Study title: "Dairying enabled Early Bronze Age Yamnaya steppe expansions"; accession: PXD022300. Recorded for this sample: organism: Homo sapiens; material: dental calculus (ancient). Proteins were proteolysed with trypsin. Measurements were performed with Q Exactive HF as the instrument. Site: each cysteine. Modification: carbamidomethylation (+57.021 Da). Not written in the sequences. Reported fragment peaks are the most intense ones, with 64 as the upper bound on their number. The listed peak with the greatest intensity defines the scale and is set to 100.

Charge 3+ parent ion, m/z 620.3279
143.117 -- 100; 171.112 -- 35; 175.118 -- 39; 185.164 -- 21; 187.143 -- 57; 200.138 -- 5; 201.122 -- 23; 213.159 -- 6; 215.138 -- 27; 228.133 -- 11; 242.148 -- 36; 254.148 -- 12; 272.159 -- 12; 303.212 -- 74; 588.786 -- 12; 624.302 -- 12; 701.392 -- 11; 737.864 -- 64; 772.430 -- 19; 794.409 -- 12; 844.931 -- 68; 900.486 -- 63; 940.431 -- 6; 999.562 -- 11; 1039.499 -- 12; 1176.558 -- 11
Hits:
#1 GITINIAHVEYETDKR, probability 0.99
Modifications: none
Chemical formula: C81H131N23O27
Matched intensity: 75%
Bond coverage: 9 of 15
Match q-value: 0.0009
Measured neutral mass: 1857.962 Da
Explained peaks: y1 175.118, y2 303.212, y7 940.431, y8 1039.499, y9 1176.558, y9(2+) 588.786, y10(2+) 624.302, y12(2+) 737.864, y13(2+) 794.409, y14(2+) 844.931, b2 171.112, b3 272.159, b3-18 254.148, a2 143.117, int(IT-28) 187.143, int(IN-28) 200.138, int(IT) 215.138, int(IN) 228.133